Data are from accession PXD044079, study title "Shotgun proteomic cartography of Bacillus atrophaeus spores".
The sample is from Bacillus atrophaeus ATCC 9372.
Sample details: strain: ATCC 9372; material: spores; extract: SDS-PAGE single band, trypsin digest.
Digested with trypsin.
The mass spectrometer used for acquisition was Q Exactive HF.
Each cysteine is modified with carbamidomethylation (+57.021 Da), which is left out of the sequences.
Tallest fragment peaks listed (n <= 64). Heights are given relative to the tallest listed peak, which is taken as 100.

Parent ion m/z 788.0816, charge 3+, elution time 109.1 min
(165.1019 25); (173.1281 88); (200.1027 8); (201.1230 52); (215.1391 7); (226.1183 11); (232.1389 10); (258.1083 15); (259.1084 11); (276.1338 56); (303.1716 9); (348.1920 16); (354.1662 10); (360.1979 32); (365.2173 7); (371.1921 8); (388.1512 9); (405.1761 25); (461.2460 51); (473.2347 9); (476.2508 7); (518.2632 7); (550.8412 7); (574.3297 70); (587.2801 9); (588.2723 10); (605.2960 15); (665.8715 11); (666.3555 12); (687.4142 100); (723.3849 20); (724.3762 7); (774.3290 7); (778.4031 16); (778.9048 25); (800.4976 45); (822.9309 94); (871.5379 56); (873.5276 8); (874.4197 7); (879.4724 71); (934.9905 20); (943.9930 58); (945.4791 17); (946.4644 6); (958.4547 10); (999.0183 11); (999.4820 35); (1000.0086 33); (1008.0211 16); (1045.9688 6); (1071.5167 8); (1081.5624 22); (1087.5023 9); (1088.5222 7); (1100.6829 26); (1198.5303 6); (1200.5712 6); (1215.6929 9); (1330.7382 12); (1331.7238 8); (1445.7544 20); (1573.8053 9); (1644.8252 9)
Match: SLFQELAQDDDTKAIIITGAGR, probability 99%
Calculated mass: 2361.2176 Da
Share of listed intensity explained: 80%
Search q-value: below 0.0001
From protein: Enoyl-CoA hydratase (BATR1942_02825, A0ABN3ZBH4)
Protein positions: 37-58
Neutral mass: 2361.223 Da
Peak labels: 232.1389 y2, 303.1716 y3, 360.1979 y4, 461.2460 y5, 574.3297 y6, 687.4142 y7, 800.4976 y8, 871.5379 y9, 1100.6829 y11, 550.8412 y11(2+), 1215.6929 y12, 1330.7382 y13, 665.8715 y13(2+), 1445.7544 y14, 723.3849 y14(2+), 1573.8053 y15, 822.9309 y16(2+), 879.4724 y17(2+), 943.9930 y18(2+), 1008.0211 y19(2+), 1081.5624 y20(2+), 201.1230 b2, 348.1920 b3, 476.2508 b4, 605.2960 b5, 778.4031 y15-18(2+), 778.9048 y15-17(2+), 934.9905 y18-18(2+), 999.0183 y19-18(2+), 587.2801 b5-18, 588.2723 b5-17, 173.1281 a2, 200.1027 internal AQ, 215.1391 internal IT, 258.1083 internal QE, 276.1338 internal FQ, 371.1921 internal QEL, 405.1761 internal FQE, 518.2632 internal LFQE